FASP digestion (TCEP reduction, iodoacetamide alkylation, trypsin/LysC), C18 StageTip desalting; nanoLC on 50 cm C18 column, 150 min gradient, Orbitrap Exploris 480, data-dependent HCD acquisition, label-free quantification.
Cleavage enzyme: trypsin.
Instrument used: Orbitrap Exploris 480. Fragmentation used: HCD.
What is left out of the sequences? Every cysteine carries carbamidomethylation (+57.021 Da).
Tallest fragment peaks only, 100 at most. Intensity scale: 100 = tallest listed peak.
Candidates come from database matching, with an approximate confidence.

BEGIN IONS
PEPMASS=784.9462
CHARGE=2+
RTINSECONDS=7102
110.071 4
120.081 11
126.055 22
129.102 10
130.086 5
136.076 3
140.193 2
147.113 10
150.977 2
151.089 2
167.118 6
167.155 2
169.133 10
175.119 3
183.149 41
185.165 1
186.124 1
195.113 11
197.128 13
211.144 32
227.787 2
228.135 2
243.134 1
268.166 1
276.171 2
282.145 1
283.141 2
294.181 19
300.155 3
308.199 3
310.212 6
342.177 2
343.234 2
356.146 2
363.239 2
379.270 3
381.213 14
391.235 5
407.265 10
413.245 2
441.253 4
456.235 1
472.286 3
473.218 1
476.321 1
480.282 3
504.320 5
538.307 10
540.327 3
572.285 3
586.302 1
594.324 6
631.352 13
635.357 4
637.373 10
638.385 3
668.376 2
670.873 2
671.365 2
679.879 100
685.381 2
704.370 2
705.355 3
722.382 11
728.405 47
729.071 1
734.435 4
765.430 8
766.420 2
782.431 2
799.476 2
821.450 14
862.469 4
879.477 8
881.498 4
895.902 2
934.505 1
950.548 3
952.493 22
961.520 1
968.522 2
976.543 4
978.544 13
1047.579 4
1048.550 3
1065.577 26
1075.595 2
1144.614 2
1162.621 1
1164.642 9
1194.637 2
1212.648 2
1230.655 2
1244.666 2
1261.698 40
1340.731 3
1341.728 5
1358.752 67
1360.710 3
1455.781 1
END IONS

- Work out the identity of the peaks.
  120.081	imm. F
129.102	y(1)-18
130.086	y(1)-17
147.113	y(1)
167.118	int. PP-28
169.133	int. PV-28
183.149	a(2)
195.113	int. PP
197.128	int. PV
211.144	b(2)
228.135	int. VQ
276.171	y(2)-18
294.181	y(2)
308.199	b(3)
310.212	int. PVI
342.177	int. VQN
381.213	y(3)
391.235	int. PPPV
407.265	int. PPVI
441.253	int. PVIM
473.218	int. MVQN
476.321	a(5)
480.282	y(4)
504.320	b(5)
538.307	int. PPVIM
594.324	y(5)
631.352	y(11)^2
635.357	int. PPPVIM
637.373	int. PPVIMV
668.376	int. PVIMVQ
670.873	y(12)-18^2
671.365	y(12)-17^2
679.879	y(12)^2
704.370	y(6)-18
705.355	y(6)-17
722.382	y(6)
728.405	y(13)^2
821.450	y(7)
952.493	y(8)
1048.550	y(9)-17
1065.577	y(9)
1164.642	y(10)
1244.666	y(11)-17
1261.698	y(11)
1340.731	y(12)-18
1341.728	y(12)-17
1358.752	y(12)

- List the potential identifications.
  IPPPVIMVQNVSFK [near certain]

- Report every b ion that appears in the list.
  b2, b3 and b5.

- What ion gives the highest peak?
  m/z 679.879, ion y(12)^2, the last 12 residues (PPVIMVQNVSFK), charge 2+.

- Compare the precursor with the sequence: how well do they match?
  By calculation the m/z is 784.9471, which means an error of -1.1 ppm.

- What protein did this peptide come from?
  ATP-binding cassette sub-family F member 2 (Abcf2, Q99LE6), residues 396 to 409.